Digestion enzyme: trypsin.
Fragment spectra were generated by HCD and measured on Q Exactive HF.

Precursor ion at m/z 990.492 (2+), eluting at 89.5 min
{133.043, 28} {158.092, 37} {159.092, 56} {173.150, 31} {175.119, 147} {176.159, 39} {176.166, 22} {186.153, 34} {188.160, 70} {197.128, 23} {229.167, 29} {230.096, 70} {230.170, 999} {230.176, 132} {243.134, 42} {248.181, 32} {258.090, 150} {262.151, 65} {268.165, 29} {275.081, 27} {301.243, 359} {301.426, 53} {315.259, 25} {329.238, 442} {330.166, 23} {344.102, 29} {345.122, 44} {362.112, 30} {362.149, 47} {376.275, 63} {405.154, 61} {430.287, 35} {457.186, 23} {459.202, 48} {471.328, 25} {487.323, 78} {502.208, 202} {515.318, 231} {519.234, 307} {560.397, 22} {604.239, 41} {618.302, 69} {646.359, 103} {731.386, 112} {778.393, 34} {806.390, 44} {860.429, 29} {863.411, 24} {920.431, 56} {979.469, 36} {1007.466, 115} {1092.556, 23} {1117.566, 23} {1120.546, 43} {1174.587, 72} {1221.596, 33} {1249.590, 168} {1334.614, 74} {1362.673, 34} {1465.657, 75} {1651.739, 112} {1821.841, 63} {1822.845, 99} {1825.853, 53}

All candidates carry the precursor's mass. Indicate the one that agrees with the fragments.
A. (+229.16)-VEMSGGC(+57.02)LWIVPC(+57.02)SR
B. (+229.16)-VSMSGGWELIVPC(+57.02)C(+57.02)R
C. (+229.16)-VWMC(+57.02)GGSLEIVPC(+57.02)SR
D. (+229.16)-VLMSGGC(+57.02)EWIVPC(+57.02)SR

Option C: (+229.16)-VWMC(+57.02)GGSLEIVPC(+57.02)SR. b and y ions that find a matching peak: 9 for A, 3 for B, 21 for C and 9 for D.

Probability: 0.99
Fragment ions: 133.043 (C(cam) immonium); 158.092 (y1-NH3); 159.092 (W immonium); 175.119 (y1); 197.128 (internal VP); 230.096 (internal PC(+57.02)-CO); 230.170 (tag ion); 243.134 (internal LE); 258.090 (internal PC(+57.02)); 262.151 (y2); 275.081 (internal C(+57.02)GG); 301.243 (a1); 329.238 (b1); 330.166 (internal SLE); 345.122 (internal PC(+57.02)S); 362.112 (internal C(+57.02)GGS); 405.154 (y3-NH3); 487.323 (a2); 502.208 (y4-NH3); 515.318 (b2); 519.234 (y4); 618.302 (y5); 646.359 (b3); 731.386 (y6); 778.393 (a4); 806.390 (b4); 860.429 (y7); 863.411 (b5); 920.431 (b6); 979.469 (a7); 1007.466 (b7); 1092.556 (a8); 1117.566 (y10); 1120.546 (b8); 1174.587 (y11); 1221.596 (a9); 1249.590 (b9); 1334.614 (y12); 1362.673 (b10); 1465.657 (y13); 1651.739 (y14)